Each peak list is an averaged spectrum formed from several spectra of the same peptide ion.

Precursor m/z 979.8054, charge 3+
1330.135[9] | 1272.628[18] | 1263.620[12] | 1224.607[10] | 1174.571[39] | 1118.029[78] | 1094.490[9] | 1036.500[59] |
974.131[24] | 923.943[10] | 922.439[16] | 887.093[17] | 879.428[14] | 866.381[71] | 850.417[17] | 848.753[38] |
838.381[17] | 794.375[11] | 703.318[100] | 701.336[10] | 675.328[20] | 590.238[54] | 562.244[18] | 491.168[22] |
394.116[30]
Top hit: YDDPVLYLDSGIWHPLAPTMYEDVK, probability 90%
Backbone bonds with an ion: 9 of 24 | Order not shown by the fragments: Y1-D2, L8-D9, S10-G11, I12-H14, P15-K25
Explained peaks: 394.116 = b3 | 491.168 = b4 | 562.244 = a5 | 590.238 = b5 | 675.328 = a6 | 703.318 = b6 | 838.381 = a7 | 848.753 = y22³⁺ | 850.417 = y14²⁺ | 866.381 = b7 | 887.093 = y23³⁺ | 922.439 = y16²⁺ | 974.131 = parent-NH3³⁺ | 1036.500 = y18²⁺ | 1094.490 = b9 | 1118.029 = y19²⁺ | 1174.571 = y20²⁺ | 1263.620 = y11 | 1272.628 = y22²⁺ | 1330.135 = y23²⁺

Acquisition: The sample comes from Zea mays. Frag. method: CID.